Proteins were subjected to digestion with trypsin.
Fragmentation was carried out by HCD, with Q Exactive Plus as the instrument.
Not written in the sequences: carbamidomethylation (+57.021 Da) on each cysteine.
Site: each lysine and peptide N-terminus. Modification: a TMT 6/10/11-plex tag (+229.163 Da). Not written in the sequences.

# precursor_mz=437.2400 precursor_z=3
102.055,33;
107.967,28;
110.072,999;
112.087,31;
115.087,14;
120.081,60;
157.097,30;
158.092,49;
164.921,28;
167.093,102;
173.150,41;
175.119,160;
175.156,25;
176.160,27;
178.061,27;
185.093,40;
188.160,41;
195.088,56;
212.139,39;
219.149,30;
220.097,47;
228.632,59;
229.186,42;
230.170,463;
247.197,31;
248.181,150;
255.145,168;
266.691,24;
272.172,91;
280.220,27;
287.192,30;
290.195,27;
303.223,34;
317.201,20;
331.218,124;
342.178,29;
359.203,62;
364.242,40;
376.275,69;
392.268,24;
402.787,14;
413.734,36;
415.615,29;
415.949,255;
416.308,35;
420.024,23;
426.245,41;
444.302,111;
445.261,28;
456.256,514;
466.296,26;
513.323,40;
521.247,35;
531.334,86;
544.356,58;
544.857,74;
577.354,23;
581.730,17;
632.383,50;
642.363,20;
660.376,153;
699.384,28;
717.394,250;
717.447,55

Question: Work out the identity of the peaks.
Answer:
175.119	y1
272.172	y2
359.203	y3
456.256	y4
228.632	y4++
331.218	b1
444.302	b2
531.334	b3
660.376	b4
717.394	b5
158.092	y1-NH3
255.145	y2-NH3
342.178	y3-NH3
513.323	b3-H2O
642.363	b4-H2O
699.384	b5-H2O
303.223	a1
416.308	a2
632.383	a4
157.097	PS-CO internal
167.093	GH-CO internal
185.093	PS internal
195.088	GH internal
102.055	E immonium
110.072	H immonium
112.087	R-NH3 immonium
230.170	cleaved tag

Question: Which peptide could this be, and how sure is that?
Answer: TISEGHPSPR
Confidence in the match: very high

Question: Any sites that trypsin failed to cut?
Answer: None present.